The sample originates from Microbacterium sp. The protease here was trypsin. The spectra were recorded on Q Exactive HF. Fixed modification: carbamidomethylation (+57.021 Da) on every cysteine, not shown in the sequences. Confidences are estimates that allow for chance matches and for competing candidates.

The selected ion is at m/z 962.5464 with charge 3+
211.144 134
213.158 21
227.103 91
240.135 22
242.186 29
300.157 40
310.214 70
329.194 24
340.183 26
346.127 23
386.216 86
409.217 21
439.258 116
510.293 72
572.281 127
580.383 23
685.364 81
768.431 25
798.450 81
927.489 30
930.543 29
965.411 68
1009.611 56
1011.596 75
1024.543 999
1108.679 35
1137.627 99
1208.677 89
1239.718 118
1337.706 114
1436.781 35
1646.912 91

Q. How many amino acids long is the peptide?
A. A total of 29 residues.

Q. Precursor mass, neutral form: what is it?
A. Result 2884.617 Da; calc: (m/z − 1.00728) × 3.

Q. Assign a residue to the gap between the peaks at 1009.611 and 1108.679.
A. The spacing of 99.068 matches valine (V), whose residue mass is 99.068.

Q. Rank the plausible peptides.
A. VLKPAASTLAGVMPLVEALPEILGEGGPR [0.99]

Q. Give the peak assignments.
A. 211.14 (b_4-NH3^2), 213.16 (b_2), 227.10 (internal-PE), 240.14 (internal-PAA), 242.19 (internal-LK), 300.16 (internal-VEA), 310.21 (internal-PLV), 329.19 (y_3), 386.22 (y_4), 439.26 (internal-PLVE), 510.29 (internal-PLVEA), 572.28 (y_6), 580.38 (b_6), 685.36 (y_7), 798.45 (y_8), 927.49 (y_9), 1009.61 (b_11), 1024.54 (y_10), 1108.68 (b_12), 1137.63 (y_11), 1208.68 (y_12), 1239.72 (b_13), 1337.71 (y_13), 1436.78 (y_14), 1646.91 (y_16)

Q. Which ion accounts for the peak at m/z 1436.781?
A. The peak at m/z 1436.781 is assigned to y_14, which represents the last 14 residues (VEALPEILGEGGPR), charge 1+.

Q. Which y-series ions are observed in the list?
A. y3, y4, y6, y7, y8, y9, y10, y11, y12, y13, y14 and y16.

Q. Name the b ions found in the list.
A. b2, b6, b11, b12 and b13.

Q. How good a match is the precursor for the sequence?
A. The computed m/z is 962.5438; the error is therefore +2.7 ppm.